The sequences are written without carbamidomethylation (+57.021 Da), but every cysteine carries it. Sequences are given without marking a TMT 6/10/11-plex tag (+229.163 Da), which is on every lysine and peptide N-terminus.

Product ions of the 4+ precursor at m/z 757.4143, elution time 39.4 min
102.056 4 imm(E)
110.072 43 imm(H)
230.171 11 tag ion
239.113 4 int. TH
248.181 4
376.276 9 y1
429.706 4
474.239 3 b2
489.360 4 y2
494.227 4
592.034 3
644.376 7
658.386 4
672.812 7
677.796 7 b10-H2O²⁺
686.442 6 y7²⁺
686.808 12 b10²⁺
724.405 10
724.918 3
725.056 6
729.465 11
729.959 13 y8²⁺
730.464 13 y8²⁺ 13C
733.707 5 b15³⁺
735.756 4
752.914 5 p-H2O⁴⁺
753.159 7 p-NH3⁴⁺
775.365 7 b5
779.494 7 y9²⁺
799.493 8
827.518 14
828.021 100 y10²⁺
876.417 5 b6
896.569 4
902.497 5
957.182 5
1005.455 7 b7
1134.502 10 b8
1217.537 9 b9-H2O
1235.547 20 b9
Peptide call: EDETATEETHPVSWKPEIIK 99%
Mods: only the fixed ones
Monoisotopic mass: 3025.6217 Da
Mass error: +2.1 ppm
Bond coverage: 13 of 19
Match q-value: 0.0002
Residues whose order the peaks leave open: E1-D2, E3-A5, W14-K15, P16-I18

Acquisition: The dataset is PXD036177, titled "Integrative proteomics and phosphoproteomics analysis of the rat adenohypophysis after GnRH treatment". Sample from Rattus norvegicus. Conditions of this sample: material: adenohypophysis; multiplexed conditions: negative control and GnRH (gonadorelin) treated. Cleaved with trypsin. Spectra were recorded on Q Exactive HF using HCD fragmentation.